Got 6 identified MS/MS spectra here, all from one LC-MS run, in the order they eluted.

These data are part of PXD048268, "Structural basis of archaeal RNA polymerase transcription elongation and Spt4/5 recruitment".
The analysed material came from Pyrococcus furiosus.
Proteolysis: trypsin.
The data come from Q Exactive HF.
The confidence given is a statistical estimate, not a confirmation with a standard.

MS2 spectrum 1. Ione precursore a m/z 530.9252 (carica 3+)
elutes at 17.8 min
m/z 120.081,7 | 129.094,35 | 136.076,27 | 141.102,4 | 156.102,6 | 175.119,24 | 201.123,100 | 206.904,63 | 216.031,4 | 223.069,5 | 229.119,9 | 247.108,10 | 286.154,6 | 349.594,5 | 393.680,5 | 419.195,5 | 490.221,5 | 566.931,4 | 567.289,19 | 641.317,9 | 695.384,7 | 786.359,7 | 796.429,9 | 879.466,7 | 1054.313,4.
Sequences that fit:
1. DIQYQM(ox)TKTYQR: 0.90
Calculated mass: 1589.7508 Da
Bonds covered: 5 of 11
Measured neutral mass: 1589.754 Da
Residues whose order the peaks leave open: D1-I2, Q3-M6, T9-Q11
Peak assignments:
175.12: y1
567.29: y4
695.38: y5
796.43: y6
229.12: b2
286.15: y2-NH3
879.47: y7-CH4SO
201.12: a2
136.08: immonium Y

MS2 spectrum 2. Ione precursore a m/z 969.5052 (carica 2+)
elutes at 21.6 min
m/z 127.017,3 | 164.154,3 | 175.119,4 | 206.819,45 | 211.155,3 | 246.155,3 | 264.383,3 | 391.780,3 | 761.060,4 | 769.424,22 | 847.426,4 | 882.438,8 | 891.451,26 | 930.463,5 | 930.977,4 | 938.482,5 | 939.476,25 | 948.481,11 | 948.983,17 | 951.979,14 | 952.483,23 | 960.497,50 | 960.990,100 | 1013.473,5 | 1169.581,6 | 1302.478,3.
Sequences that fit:
1. RVTSPLDREQPHFEAR: 0.90
Calculated mass: 1936.9868 Da
Bonds covered: 5 of 15
Measured neutral mass: 1936.996 Da
Residues whose order the peaks leave open: V2-D7, E9-E14
Peak assignments:
175.12: y1
246.16: y2
1013.47: y8
1169.58: y9
891.45: y15^2+
769.42: b7
882.44: b15^2+
960.50: p-H2O^2+
960.99: p-NH3^2+

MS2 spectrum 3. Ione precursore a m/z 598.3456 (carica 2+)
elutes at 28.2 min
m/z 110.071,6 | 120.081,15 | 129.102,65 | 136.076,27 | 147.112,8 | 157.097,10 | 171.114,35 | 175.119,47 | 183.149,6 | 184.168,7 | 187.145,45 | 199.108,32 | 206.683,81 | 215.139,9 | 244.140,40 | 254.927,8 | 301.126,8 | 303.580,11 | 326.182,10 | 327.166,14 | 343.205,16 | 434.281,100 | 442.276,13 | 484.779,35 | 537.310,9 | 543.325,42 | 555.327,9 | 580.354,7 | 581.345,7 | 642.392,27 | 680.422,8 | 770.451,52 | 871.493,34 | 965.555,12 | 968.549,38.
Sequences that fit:
1. AGVPTGAVSIPAR: 0.99
Calculated mass: 1194.6721 Da
Bonds covered: 7 of 12
Measured neutral mass: 1194.677 Da
Residues whose order the peaks leave open: A1-V3, G6-A7, S9-I10, P11-A12
Peak assignments:
175.12: y1
343.21: y3
543.33: y5
642.39: y6
770.45: y8
871.49: y9
968.55: y10
484.78: y10^2+
326.18: y3-NH3
327.17: internal PTGA

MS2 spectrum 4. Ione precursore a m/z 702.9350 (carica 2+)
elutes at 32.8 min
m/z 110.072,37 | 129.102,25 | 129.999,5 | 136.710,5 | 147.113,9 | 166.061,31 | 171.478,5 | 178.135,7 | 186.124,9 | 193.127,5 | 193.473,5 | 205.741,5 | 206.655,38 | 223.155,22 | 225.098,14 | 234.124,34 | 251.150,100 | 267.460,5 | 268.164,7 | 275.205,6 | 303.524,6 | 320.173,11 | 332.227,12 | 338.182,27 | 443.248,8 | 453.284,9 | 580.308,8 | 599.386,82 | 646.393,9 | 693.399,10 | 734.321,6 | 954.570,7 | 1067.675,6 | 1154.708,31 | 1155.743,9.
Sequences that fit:
1. LHSLELLPGIGKK: 0.99
Calculated mass: 1403.8500 Da
Bonds covered: 9 of 12
Measured neutral mass: 1403.855 Da
Residues whose order the peaks leave open: L4-E5, P8-I10
Peak assignments:
147.11: y1
275.21: y2
332.23: y3
599.39: y6
1067.68: y10
1154.71: y11
646.39: y12^2+
251.15: b2
338.18: b3
580.31: b5
693.40: b6
129.10: y1-H2O
320.17: b3-H2O
223.16: a2
186.12: internal GK
225.10: internal HS
268.16: internal LPG
443.25: internal SLEL
453.28: internal PGIGK
110.07: immonium H

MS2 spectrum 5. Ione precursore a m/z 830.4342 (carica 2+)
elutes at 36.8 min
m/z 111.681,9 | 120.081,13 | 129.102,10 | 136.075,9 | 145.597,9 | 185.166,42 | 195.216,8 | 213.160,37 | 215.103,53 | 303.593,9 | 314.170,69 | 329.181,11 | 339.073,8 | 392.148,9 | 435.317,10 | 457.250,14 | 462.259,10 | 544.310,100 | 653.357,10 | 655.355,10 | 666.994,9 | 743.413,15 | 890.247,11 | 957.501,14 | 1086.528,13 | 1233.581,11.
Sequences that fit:
1. VDVIFEDVAQPTQAK: 0.90
Calculated mass: 1658.8516 Da
Bonds covered: 6 of 14
Measured neutral mass: 1658.854 Da
Residues whose order the peaks leave open: V1-D2, I4-F5, D7-V8, A9-Q10, P11-K15
Peak assignments:
544.31: y5
743.41: y7
957.50: y9
1086.53: y10
215.10: b2
314.17: b3
129.10: y1-H2O
329.18: y3-NH3
185.17: internal VI-CO
213.16: internal VI
392.15: internal FED
120.08: immonium F

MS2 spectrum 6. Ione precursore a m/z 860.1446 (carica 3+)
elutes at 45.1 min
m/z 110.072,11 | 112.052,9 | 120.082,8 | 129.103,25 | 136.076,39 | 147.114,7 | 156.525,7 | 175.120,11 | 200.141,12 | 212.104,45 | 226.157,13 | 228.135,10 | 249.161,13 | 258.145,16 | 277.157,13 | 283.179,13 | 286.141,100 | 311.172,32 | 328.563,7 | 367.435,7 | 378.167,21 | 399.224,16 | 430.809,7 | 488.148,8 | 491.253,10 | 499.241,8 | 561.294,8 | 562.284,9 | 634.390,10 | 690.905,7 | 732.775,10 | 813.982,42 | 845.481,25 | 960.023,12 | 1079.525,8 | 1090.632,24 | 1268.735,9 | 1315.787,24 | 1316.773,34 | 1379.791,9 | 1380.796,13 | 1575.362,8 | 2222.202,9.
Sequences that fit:
1. DGILYVDIPNVPKPVKFVYVM(ox)R: 0.90
Calculated mass: 2577.4029 Da
Bonds covered: 6 of 21
Measured neutral mass: 2577.412 Da
Residues whose order the peaks leave open: D1-I3, V6-I8, P9-V11, P12-M21
Peak assignments:
175.12: y1
1379.79: y11
845.48: y14^2+
286.14: b3
399.22: b4
562.28: b5
1315.79: y11-CH4SO
258.15: a3
311.17: internal PNV
378.17: internal YVD
491.25: internal LYVD
120.08: immonium F
136.08: immonium Y
1380.80: y11 13C